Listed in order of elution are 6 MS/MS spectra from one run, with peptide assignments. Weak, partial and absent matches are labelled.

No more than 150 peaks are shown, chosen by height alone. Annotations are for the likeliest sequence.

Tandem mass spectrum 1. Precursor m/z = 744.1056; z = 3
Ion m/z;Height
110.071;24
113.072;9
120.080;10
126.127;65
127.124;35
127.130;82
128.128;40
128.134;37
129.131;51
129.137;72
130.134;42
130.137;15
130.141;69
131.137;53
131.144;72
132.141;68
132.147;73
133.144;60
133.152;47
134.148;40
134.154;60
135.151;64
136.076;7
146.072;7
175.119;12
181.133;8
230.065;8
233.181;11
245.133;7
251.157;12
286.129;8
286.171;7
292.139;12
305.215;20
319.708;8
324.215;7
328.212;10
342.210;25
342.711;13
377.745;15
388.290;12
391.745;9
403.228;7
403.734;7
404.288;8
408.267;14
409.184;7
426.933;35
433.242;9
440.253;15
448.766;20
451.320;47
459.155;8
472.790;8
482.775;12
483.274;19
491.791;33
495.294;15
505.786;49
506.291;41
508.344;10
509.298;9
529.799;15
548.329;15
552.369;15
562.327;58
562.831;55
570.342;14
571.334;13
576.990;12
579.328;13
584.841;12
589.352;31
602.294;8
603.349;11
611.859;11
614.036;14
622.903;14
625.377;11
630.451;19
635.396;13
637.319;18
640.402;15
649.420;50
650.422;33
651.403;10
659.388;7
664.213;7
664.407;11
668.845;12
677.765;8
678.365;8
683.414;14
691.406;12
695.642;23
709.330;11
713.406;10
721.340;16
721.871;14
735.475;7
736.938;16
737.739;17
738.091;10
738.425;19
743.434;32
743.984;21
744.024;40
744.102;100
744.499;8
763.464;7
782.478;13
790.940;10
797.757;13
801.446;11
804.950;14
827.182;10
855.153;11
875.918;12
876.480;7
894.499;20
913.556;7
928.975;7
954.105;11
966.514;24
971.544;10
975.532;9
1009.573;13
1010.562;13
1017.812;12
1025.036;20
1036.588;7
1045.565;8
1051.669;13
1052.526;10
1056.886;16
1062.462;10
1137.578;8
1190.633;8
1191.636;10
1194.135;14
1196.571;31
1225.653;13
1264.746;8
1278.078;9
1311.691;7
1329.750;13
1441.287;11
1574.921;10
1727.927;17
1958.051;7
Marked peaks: 127.130 reporter ion, 132.147 reporter ion, 131.144 reporter ion, 129.137 reporter ion, 130.141 reporter ion, 132.141 reporter ion, 126.127 reporter ion, 135.151 reporter ion, 134.154 reporter ion, 133.144 reporter ion, 562.327 b8^2+, 562.831 b8^2+ 13C, 131.137 reporter ion, 129.131 reporter ion, 649.420 y3, 505.786 b7^2+, 133.152 reporter ion, 451.320 y1, 130.134 reporter ion, 506.291 b7^2+ 13C, 134.148 reporter ion, 128.128 reporter ion, 128.134 reporter ion, 127.124 reporter ion, 650.422 y3 13C, 342.210 b3^2+, 110.071 Imm-H, 305.215 whole tag, 448.766 b6^2+, 894.499 y5, 738.425 precursor-NH3^3+ 13C, 552.369 y2, 130.137 reporter ion, 440.253 b6-NH3^2+, 495.294 y6-H2O^2+, 683.414 b3, 570.342 b2, 342.711 b3^2+ 13C, 1010.562 b7, 782.478 b4, 603.349 b9-NH3^2+, 611.859 b9^2+, 790.940 b12^2+, 738.091 precursor-NH3^3+, 391.745 b4^2+, 659.388 b10-H2O^2+, 876.480 y5-H2O, 763.464 y4
Potential peptides:
1. [TMTpro]-HQLVGGNLVIMNPTK[TMTpro] isolated at M+1: 0.99
Modifications: a TMTpro tag on the N-terminus and a TMTpro tag on K15
Formula: C87[13C]14H171N23[15N]4O26S
Intensity explained: 55%
Taxon: Homo sapiens
Stretches of unproven order: H1-Q2

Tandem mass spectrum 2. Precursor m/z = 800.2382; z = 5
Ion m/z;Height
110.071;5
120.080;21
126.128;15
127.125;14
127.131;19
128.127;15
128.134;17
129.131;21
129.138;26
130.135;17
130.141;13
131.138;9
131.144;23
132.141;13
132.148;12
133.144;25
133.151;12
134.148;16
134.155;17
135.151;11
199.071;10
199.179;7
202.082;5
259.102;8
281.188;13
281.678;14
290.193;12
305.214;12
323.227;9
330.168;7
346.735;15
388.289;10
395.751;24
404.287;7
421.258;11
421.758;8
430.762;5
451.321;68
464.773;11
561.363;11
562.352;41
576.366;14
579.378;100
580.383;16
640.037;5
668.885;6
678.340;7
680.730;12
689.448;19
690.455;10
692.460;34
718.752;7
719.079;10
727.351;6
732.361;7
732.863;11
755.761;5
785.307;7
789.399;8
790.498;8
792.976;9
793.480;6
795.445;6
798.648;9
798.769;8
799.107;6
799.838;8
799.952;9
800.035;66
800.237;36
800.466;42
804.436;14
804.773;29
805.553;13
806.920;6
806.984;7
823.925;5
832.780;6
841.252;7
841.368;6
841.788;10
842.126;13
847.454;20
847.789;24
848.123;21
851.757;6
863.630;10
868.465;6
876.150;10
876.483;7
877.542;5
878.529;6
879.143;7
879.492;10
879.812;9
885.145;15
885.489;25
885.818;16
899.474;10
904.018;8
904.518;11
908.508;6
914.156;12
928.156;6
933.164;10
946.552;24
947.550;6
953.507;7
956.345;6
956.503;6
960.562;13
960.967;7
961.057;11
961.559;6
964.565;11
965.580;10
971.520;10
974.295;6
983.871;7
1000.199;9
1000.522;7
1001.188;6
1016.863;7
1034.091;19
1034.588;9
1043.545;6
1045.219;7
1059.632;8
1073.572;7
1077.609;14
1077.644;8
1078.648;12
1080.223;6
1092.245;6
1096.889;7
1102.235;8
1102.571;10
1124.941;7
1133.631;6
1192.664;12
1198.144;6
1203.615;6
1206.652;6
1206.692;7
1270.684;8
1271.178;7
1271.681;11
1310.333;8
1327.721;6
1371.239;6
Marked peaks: 579.378 y2, 451.321 y1, 800.035 precursor^5+, 562.352 y2-NH3, 800.237 precursor^5+ 13C, 692.460 y3, 129.138 reporter ion, 133.144 reporter ion, 946.552 b7-H2O, 131.144 reporter ion, 120.080 Imm-F, 129.131 reporter ion, 689.448 b4, 127.131 reporter ion, 130.135 reporter ion, 128.134 reporter ion, 134.155 reporter ion, 134.148 reporter ion, 580.383 y2 13C, 126.128 reporter ion, 346.735 y3^2+, 128.127 reporter ion, 127.125 reporter ion, 576.366 b3, 281.678 y2-NH3^2+, 130.141 reporter ion, 132.141 reporter ion, 805.553 y4, 132.148 reporter ion, 305.214 whole tag, 1078.648 b8 13C, 290.193 y2^2+, 133.151 reporter ion, 561.363 y2-H2O, 135.151 reporter ion, 421.258 int(ILGH), 964.565 b7, 690.455 b4 13C, 131.138 reporter ion, 1077.644 b8, 790.498 b5, 259.102 int(SGN), 1059.632 b8-H2O, 330.168 int(ELS), 947.550 b7-H2O 13C, 110.071 Imm-H, 877.542 b6
Potential peptides:
1. [TMTpro]-LTGLTSSIPEM[Oxidation]ILGHLFSQEELSGNSELIQK[TMTpro] isolated at M+1: 0.75
2. [TMTpro]-LTGLTSSIP[Oxidation]EMILGHLFSQEELSGNSELIQK[TMTpro] isolated at M+1: 0.15
Positional isomers that this scan does not fully resolve.
Taxon: Homo sapiens

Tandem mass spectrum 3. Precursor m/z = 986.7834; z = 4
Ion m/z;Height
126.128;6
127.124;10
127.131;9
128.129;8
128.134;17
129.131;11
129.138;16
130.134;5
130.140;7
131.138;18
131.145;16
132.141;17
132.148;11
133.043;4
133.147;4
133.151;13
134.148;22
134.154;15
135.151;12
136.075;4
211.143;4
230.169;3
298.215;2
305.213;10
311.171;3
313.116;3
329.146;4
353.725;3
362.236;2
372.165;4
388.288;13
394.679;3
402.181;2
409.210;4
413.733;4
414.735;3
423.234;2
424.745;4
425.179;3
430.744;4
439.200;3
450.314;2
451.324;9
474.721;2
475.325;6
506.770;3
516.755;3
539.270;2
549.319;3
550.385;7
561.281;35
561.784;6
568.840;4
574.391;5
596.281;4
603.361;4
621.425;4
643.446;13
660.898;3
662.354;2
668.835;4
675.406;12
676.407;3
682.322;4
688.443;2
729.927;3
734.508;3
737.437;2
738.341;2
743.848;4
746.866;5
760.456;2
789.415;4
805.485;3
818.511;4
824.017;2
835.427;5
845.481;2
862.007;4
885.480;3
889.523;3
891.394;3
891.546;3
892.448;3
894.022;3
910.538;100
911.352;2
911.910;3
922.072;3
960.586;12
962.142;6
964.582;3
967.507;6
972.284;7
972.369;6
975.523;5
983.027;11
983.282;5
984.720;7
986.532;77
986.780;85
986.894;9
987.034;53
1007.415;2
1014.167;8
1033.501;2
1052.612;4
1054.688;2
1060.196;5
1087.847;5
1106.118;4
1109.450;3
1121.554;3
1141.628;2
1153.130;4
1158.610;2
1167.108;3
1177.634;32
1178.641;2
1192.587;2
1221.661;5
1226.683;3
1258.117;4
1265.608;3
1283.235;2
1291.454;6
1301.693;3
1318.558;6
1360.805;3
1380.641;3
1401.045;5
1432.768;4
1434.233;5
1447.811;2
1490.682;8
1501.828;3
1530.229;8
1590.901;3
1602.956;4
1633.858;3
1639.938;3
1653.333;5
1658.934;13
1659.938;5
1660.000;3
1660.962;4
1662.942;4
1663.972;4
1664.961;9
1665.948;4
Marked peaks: 986.780 precursor^4+ 13C, 986.532 precursor^4+, 987.034 precursor^4+ 13C2, 134.148 reporter ion, 131.138 reporter ion, 132.141 reporter ion, 128.134 reporter ion, 131.145 reporter ion, 129.138 reporter ion, 134.154 reporter ion, 133.151 reporter ion, 960.586 y15^2+, 135.151 reporter ion, 675.406 b4, 129.131 reporter ion, 132.148 reporter ion, 127.124 reporter ion, 305.213 whole tag, 127.131 reporter ion, 451.324 y1, 128.129 reporter ion, 550.385 y2, 130.140 reporter ion, 126.128 reporter ion, 475.325 b2, 130.134 reporter ion, 835.427 b5, 1653.333 b28-NH3^2+, 818.511 y12^2+, 621.425 y3, 133.147 reporter ion, 1106.118 y17^2+, 133.043 Imm-C(cam), 1226.683 y19^2+, 734.508 y4, 676.407 b4 13C, 1121.554 b8, 1192.587 b9, 1283.235 y20^2+, 1033.501 b7-NH3, 362.236 b1
Potential peptides:
1. [TMTpro]-GIEAC[Carbamidomethyl]TNAADALLQC[Carbamidomethyl]MNVALRPGHDLLLAVK[TMTpro] isolated at M+1: 0.90
Modifications: a TMTpro tag on the N-terminus, carbamidomethylation on C5, carbamidomethylation on C15 and a TMTpro tag on K31
Formula: C158[13C]14H290N44[15N]4O50S3
Intensity explained: 47%
Taxon: Homo sapiens
Stretches of unproven order: E3-A4, T6-A8, D10-A11, L13-Q14, C15-M16, N17-A19, L20-L27

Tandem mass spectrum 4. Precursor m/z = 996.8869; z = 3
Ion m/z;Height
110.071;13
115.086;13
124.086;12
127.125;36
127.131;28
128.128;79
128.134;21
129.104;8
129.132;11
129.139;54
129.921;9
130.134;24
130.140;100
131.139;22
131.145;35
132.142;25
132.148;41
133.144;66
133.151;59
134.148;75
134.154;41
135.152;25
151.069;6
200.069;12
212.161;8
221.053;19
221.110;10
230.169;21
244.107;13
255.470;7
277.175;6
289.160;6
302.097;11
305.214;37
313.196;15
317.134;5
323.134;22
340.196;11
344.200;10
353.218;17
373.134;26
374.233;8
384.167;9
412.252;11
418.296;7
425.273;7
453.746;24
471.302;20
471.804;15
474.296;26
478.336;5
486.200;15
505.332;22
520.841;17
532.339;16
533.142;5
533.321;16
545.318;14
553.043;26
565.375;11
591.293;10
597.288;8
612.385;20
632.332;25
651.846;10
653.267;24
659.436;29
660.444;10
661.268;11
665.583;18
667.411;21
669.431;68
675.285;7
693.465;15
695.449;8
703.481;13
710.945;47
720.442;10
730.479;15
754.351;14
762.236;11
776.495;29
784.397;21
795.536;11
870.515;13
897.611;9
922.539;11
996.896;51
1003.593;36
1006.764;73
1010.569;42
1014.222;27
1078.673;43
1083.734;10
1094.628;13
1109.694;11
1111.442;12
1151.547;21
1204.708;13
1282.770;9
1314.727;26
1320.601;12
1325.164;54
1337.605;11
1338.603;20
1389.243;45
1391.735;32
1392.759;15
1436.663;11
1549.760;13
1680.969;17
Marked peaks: 130.140 reporter ion, 128.128 reporter ion, 134.148 reporter ion, 669.431 b7^2+, 133.144 reporter ion, 133.151 reporter ion, 129.139 reporter ion, 710.945 b8-H2O^2+, 132.148 reporter ion, 134.154 reporter ion, 305.214 whole tag, 1003.593 b14-NH3^2+, 127.125 reporter ion, 131.145 reporter ion, 776.495 b9^2+, 127.131 reporter ion, 373.134 int(ADEG), 135.152 reporter ion, 632.332 y5, 132.142 reporter ion, 130.134 reporter ion, 131.139 reporter ion, 128.134 reporter ion, 1151.547 y9, 1338.603 y11 13C, 471.302 b3^2+, 520.841 b4^2+, 471.804 b3^2+ 13C, 1549.760 y13, 1320.601 y11-NH3, 1436.663 y12, 302.097 int(DEG), 129.132 reporter ion, 1109.694 b5-H2O, 1337.605 y11, 425.273 int(PLTL), 289.160 y2
Potential peptides:
1. [TMTpro]-GK[TMTpro]FVSPLTLVADEGWFITENR isolated at M+1: 0.90
Modifications: a TMTpro tag on the N-terminus and a TMTpro tag on K2
Formula: C126[13C]14H217N29[15N]4O38
Intensity explained: 49%
Taxon: Homo sapiens
Stretches of unproven order: G1-F3, S5-L7, A11-D12, E13-F16, I17-E19, N20-R21

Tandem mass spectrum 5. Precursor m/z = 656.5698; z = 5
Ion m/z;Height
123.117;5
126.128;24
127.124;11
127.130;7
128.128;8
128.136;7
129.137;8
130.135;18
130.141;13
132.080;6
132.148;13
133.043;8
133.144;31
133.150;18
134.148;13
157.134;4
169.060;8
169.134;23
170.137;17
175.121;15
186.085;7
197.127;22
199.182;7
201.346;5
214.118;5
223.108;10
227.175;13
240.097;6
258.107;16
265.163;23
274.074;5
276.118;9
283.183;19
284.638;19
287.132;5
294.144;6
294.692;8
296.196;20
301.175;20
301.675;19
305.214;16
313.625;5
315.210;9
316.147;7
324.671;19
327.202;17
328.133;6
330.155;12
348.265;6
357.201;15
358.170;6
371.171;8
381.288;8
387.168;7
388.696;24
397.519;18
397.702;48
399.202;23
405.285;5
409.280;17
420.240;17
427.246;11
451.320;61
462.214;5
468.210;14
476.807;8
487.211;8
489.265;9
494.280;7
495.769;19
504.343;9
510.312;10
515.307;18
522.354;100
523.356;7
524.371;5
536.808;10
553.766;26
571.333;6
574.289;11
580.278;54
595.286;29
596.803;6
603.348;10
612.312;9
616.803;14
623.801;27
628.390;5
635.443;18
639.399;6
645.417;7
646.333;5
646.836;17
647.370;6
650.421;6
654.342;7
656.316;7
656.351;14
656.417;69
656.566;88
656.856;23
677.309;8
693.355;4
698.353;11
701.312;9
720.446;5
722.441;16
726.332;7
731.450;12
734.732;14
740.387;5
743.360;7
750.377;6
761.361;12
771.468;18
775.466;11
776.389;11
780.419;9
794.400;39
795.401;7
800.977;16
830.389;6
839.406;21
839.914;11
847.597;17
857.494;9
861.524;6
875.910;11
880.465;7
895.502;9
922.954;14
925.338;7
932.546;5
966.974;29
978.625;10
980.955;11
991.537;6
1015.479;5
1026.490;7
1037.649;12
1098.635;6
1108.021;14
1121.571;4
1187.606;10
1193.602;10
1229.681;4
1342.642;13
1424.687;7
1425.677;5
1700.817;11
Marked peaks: 522.354 y2, 451.320 y1, 580.278 b2, 794.400 b4, 133.144 reporter ion, 126.128 reporter ion, 296.196 int(VPV), 133.150 reporter ion, 635.443 y3, 130.135 reporter ion, 847.597 y5, 420.240 b1, 409.280 int(PVVI), 305.214 whole tag, 132.148 reporter ion, 134.148 reporter ion, 130.141 reporter ion, 776.389 b4-H2O, 127.124 reporter ion, 504.343 y2-H2O, 487.211 int(TQQE), 129.137 reporter ion, 128.128 reporter ion, 133.043 Imm-C(cam), 128.136 reporter ion, 127.130 reporter ion, 523.356 y2 13C, 795.401 b4 13C, 358.170 int(TQQ), 693.355 b3, 1121.571 b7
Potential peptides:
1. [TMTpro]-DC[Carbamidomethyl]LTPVMAVNMLTQQEVPVVILAK[TMTpro] isolated at M+1: 0.90
Modifications: a TMTpro tag on the N-terminus, carbamidomethylation on C2 and a TMTpro tag on K24
Formula: C133[13C]14H251N31[15N]4O41S3
Intensity explained: 29%
Taxon: Homo sapiens
Stretches of unproven order: P5-M7, A8-V19, V20-I21

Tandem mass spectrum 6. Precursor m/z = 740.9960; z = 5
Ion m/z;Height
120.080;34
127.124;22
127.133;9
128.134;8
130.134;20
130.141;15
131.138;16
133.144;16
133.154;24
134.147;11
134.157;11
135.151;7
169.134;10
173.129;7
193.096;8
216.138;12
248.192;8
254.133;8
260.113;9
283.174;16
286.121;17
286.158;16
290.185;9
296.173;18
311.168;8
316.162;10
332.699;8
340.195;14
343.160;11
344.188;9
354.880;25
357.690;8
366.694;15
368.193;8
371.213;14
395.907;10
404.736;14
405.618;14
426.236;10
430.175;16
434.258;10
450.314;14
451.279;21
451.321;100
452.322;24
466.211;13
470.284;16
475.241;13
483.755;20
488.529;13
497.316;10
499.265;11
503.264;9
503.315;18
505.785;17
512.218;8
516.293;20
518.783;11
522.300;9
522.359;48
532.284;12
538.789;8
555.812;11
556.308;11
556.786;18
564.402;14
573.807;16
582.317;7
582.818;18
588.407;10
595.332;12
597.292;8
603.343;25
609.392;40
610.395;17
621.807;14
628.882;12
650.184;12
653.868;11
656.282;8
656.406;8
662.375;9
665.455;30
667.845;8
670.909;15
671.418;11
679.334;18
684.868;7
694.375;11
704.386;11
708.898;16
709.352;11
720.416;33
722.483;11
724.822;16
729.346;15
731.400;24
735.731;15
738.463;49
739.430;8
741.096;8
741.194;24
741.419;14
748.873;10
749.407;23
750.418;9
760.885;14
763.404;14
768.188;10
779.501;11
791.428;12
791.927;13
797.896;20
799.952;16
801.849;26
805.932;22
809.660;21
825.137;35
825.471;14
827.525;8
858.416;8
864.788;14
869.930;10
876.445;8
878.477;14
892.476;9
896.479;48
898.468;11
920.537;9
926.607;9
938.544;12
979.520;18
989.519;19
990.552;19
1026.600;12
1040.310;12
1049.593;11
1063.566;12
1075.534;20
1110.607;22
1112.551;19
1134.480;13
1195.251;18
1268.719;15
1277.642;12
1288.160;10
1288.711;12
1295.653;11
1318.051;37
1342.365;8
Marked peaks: 451.321 y1, 896.479 b5, 522.359 y2, 609.392 y3, 120.080 Imm-F, 720.416 y4-H2O, 731.400 b4-H2O, 452.322 y1 13C, 133.154 reporter ion, 749.407 b4, 1110.607 b7, 127.124 reporter ion, 130.134 reporter ion, 1112.551 y19-NH3^2+, 296.173 b2^2+, 610.395 y3 13C, 286.121 int(GPM), 799.952 b13-H2O^2+, 131.138 reporter ion, 133.144 reporter ion, 366.694 b4-NH3^2+, 130.141 reporter ion, 878.477 b5-H2O, 791.927 y12-H2O^2+ 13C, 1288.711 b9-H2O, 595.332 b8-H2O^2+, 791.428 y12-H2O^2+, 938.544 y6, 134.157 reporter ion, 134.147 reporter ion, 653.868 b9^2+, 555.812 b7^2+, 316.162 int(R[Deamidated]AS), 434.258 b1, 127.133 reporter ion, 920.537 y6-H2O, 662.375 b3, 128.134 reporter ion, 368.193 int(PGGVG), 135.151 reporter ion
Potential peptides:
1. [TMTpro]-ER[Deamidated]ASFITPVPGGVGPMTVAMLMQSTVESAK[TMTpro]: 0.40
2. something else: 0.60

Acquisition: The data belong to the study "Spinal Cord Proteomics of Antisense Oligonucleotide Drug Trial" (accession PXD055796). The sample analysed here came from Homo sapiens. Protease: trypsin. Run on Orbitrap Astral, fragmented with HCD.